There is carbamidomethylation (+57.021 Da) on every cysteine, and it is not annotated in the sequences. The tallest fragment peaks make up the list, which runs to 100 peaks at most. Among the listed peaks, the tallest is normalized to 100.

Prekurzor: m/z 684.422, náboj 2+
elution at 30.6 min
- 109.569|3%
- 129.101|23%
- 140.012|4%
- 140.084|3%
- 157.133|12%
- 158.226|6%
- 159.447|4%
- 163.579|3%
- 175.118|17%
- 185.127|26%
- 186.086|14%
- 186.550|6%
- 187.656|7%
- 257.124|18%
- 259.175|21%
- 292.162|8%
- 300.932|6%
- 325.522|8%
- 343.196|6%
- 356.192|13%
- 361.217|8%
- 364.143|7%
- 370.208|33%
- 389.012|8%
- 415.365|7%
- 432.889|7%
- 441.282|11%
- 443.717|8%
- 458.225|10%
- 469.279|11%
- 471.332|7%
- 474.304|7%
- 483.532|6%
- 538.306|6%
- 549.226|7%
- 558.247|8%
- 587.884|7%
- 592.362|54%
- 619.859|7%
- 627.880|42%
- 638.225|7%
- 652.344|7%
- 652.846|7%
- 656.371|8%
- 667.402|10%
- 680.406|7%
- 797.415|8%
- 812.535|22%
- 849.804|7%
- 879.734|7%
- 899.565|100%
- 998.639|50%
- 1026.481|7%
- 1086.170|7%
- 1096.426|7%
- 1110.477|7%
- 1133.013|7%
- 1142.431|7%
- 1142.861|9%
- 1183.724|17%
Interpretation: IAGQVSKPLLSVR
Est. probability: 0.99
Alternatives: none
Modifications: none
Matched intensity: 61%
Fragment assignments:
a2: 157.133
y1: 175.118
b2: 185.127
int(GQ): 186.086
int(AGQ): 257.124
int(AGQV): 356.192
y3: 361.217
b4: 370.208
y8-18^2+: 441.282
b5: 469.279
y4: 474.304
b6-18: 538.306
y11^2+: 592.362
y12^2+: 627.880
y6-17: 667.402
y7: 812.535
y8: 899.565
y9: 998.639
y11: 1183.724

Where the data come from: Experimental condition: run type: standard. MS2 fragmentation method: HCD. Source: synthetic peptides.